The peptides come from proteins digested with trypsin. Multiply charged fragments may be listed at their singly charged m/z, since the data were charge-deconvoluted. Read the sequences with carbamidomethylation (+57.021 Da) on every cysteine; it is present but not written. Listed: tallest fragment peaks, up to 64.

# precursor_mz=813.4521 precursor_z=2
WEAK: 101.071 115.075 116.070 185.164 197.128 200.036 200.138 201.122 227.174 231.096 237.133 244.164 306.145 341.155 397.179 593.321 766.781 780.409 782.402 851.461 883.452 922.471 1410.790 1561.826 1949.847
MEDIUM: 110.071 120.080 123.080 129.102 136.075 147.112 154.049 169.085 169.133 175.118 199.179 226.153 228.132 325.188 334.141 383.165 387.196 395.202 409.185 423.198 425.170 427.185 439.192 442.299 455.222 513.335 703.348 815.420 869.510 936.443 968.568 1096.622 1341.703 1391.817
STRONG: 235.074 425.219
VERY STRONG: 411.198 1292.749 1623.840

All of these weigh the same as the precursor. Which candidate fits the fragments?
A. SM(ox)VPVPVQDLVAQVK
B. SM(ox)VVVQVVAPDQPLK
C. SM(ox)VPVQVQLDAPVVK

Result: C, SM(ox)VPVQVQLDAPVVK.

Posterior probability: 0.99
Fragment annotation: immonium Q (101.071), y1-18 (129.102), y1 (147.112), b2 (235.074), a3 (306.145), b3 (334.141), y4 (442.299), y5 (513.335), y8 (869.510), y9 (968.568), y10 (1096.622), y12 (1292.749), y13 (1391.817)